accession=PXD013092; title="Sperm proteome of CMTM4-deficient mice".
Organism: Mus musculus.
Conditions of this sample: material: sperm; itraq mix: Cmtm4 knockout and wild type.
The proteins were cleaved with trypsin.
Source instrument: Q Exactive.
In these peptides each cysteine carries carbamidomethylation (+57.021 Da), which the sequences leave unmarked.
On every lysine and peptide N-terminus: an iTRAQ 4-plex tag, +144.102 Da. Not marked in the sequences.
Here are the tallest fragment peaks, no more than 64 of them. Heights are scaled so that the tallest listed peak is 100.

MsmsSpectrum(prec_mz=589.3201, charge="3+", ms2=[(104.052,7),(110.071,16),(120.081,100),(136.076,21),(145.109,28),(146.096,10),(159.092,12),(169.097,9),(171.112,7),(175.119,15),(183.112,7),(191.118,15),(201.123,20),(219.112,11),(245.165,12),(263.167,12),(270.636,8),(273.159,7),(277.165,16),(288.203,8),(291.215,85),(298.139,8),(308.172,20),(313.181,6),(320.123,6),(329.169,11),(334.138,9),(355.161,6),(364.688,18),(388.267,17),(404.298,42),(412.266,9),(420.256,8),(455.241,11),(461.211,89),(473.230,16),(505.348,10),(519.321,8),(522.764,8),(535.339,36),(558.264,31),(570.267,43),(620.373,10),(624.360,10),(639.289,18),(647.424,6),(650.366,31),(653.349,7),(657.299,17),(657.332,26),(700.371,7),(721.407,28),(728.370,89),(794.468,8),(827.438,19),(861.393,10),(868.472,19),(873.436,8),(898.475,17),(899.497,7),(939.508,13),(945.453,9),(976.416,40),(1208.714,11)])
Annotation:
mz,ion
291.215,y1
404.298,y2
535.339,y3
650.366,y4
721.407,y5
868.472,y6
939.508,y7
461.211,b3
558.264,b4
657.332,b5
728.370,b6
827.438,b7
898.475,b8
700.371,a6
171.112,internal-VA
191.118,internal-AF-CO
219.112,internal-AF
334.138,internal-FAD
104.052,M immonium
120.081,F immonium
145.109,tag ion
Best candidate: SNDPVAVAFADMLK
Estimated confidence: confident
Mods: only the fixed ones
Elemental formula: C73[13C]6H128N18[15N]2O23S
Precursor mass error: +3.4 ppm
Explained intensity: 57%
Backbone bonds with an ion: 11 of 13
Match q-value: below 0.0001
Protein: Tropomodulin-3 (Tmod3, Q9JHJ0)
Protein's organism: Mus musculus
Order not fixed by the main ion series: S1-D3